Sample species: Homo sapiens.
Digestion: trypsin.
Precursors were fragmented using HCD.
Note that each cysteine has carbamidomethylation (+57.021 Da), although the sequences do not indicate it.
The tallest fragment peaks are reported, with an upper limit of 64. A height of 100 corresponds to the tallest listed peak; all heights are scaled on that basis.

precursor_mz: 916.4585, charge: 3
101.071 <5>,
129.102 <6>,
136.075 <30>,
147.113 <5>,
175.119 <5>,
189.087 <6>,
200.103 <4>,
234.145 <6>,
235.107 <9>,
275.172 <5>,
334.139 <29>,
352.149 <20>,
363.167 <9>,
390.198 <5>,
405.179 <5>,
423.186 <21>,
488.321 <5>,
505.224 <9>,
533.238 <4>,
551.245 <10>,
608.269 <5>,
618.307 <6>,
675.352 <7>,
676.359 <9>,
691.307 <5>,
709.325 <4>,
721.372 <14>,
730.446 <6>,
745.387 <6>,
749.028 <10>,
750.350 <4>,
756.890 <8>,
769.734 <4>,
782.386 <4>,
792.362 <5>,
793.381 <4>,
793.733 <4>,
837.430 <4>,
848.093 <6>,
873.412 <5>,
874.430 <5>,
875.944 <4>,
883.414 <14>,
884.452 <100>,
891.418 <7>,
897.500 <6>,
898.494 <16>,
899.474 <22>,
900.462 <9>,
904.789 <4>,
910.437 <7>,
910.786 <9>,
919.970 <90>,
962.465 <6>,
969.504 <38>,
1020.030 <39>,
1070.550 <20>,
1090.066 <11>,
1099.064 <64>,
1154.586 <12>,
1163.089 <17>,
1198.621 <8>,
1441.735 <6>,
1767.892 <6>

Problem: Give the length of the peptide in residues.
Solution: It has 28 residues.

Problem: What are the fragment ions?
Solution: 147.113: y1 +K | 234.145: y2 +S | 676.359: y6 | 1441.735: y14 | 721.372: y14++ | 756.890: y15++ +A | 1767.892: y18 +PSA | 884.452: y18++ | 919.970: y19++ +A | 969.504: y20++ +V | 1020.030: y21++ +T | 1070.550: y22++ +T | 1099.064: y23++ +G | 1163.089: y24++ +Q | 1198.621: y25++ +A | 189.087: b2 +ST | 352.149: b3 +Y | 423.186: b4 +A | 551.245: b5 +Q | 608.269: b6 +G | 129.102: y1-H2O | 1154.586: y11-H2O | 875.944: y18-NH3++ | 1090.066: y23-H2O++ | 334.139: b3-H2O | 405.179: b4-H2O | 533.238: b5-H2O | 691.307: b7-H2O | 891.418: b9-H2O | 962.465: b10-H2O | 910.786: precursor-NH3+++ | 200.103: internal AQ | 235.107: internal YA | 363.167: internal YAQ | 101.071: imm. Q | 136.075: imm. Y

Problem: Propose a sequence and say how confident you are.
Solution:
- STYAQGTTVAPSAAPATRPAGDQQSVSK [99%]

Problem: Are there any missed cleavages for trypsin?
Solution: No missed cleavages.

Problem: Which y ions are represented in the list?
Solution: y1, y2, y6, y14, y15, y18, y19, y20, y21, y22, y23, y24 and y25.

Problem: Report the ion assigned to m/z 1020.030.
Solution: Ion: y21++. m/z: 1020.030. Corresponds to the last 21 residues (TVAPSAAPATRPAGDQQSVSK), charge 2+.